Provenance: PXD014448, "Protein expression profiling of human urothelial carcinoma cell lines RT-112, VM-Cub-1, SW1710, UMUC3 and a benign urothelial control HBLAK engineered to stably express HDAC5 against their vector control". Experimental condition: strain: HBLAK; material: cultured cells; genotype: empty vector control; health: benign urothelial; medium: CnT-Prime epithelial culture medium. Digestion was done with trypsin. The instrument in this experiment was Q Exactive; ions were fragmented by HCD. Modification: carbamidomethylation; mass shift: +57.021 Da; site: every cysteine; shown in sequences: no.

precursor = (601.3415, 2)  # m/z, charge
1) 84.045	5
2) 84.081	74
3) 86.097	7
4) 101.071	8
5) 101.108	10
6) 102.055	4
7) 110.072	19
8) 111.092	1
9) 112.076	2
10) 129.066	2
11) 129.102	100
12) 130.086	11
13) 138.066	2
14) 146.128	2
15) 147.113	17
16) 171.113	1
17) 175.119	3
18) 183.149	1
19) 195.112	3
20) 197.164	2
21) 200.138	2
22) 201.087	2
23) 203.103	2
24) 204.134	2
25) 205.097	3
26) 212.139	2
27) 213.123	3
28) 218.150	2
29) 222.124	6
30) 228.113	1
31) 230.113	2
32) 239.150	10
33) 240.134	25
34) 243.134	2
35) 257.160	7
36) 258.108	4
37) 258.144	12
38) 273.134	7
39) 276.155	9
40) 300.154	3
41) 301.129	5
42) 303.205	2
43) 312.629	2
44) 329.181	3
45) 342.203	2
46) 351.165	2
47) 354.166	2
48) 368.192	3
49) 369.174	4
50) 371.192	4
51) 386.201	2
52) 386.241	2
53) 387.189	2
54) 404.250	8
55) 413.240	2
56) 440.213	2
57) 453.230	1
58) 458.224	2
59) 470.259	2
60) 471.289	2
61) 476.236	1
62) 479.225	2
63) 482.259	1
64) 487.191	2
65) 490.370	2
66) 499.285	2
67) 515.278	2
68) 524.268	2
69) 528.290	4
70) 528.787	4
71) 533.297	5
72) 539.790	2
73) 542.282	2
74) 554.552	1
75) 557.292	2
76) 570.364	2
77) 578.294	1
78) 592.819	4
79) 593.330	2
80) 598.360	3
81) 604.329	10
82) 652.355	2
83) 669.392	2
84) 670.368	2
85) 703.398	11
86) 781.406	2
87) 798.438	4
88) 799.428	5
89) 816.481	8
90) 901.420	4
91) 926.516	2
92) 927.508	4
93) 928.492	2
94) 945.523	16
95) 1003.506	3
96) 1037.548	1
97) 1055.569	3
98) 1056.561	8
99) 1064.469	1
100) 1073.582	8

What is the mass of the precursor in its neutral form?
Using (m/z − 1.00728) × 2, the mass is 1200.668 Da.

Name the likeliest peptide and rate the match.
{"KQEIVAEKEK": "firm"}

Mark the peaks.
immonium E-H2O = 84.05, immonium K-NH3 = 84.08, immonium L/I = 86.10, immonium Q = 101.07, a1 = 101.11, immonium E = 102.06, y1-H2O = 129.10, y1-NH3 = 130.09, y1 = 147.11, internal VA = 171.11, internal AE = 201.09, internal QE-CO = 230.11, b2-H2O = 239.15, b2-NH3 = 240.13, internal EI = 243.13, b2 = 257.16, internal QE = 258.11, y2-H2O = 258.14, y2 = 276.16, internal VAE = 300.15, internal AEK = 329.18, internal EIV = 342.20, b3-H2O = 368.19, b3-NH3 = 369.17, internal QEI = 371.19, b3 = 386.20, y3-H2O = 386.24, internal EKE = 387.19, y3 = 404.25, internal EIVA = 413.24, internal AEKE = 458.22, internal QEIV = 470.26, a4 = 471.29, b4-NH3 = 482.26, b4 = 499.29, y4-H2O = 515.28, b9²⁺ = 528.29, b9²⁺ iso1 = 528.79, y4 = 533.30, a5 = 570.36, b5 = 598.36, y5 = 604.33, b6 = 669.39, y6 = 703.40, b7-NH3 = 781.41, b7 = 798.44, y7 = 816.48, y8-H2O = 927.51, y8-NH3 = 928.49, y8 = 945.52, b9 = 1055.57, y9-NH3 = 1056.56, y9 = 1073.58